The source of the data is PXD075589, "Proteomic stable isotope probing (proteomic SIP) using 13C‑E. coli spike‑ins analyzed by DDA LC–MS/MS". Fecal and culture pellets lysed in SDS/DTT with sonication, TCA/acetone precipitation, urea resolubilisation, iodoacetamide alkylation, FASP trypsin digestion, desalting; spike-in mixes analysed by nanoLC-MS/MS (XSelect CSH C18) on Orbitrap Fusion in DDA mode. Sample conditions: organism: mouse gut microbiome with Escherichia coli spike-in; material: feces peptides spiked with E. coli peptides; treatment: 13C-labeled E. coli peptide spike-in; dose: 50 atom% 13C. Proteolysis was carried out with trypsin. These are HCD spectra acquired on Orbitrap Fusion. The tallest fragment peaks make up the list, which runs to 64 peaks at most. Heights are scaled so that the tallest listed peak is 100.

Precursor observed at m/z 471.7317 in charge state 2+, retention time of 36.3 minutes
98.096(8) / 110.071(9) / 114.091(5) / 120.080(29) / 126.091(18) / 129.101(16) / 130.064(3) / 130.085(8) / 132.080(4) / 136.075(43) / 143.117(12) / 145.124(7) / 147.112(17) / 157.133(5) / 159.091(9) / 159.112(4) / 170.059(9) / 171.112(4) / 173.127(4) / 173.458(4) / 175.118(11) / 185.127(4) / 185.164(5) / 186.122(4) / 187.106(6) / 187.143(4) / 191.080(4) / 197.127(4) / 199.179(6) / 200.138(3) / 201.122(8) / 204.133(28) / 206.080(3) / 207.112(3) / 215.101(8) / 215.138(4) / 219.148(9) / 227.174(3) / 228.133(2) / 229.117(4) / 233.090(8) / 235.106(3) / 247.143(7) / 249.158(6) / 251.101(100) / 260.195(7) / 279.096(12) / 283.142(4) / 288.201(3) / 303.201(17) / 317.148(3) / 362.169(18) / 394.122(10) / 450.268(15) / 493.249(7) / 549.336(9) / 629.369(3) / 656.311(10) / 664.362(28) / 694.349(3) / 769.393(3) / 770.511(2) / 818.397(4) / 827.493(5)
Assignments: 147.112 -> y1 +K, 204.133 -> y2 +G, 303.201 -> y3 +V, 450.268 -> y4 +F, 549.336 -> y5 +V, 664.362 -> y6 +D, 279.096 -> b2 +DY, 394.122 -> b3 +D, 129.101 -> y1-H2O, 130.085 -> y1-NH3, 186.122 -> y2-H2O, 187.106 -> y2-NH3, 251.101 -> a2, 215.101 -> int DV, 219.148 -> int VF-CO, 247.143 -> int VF, 362.169 -> int DVF, 120.080 -> Imm-F, 136.075 -> Imm-Y
Top hit: DYDVFVGK (confidence 0.99)
Modified residues: none
Molecular formula: C44H63N9O14
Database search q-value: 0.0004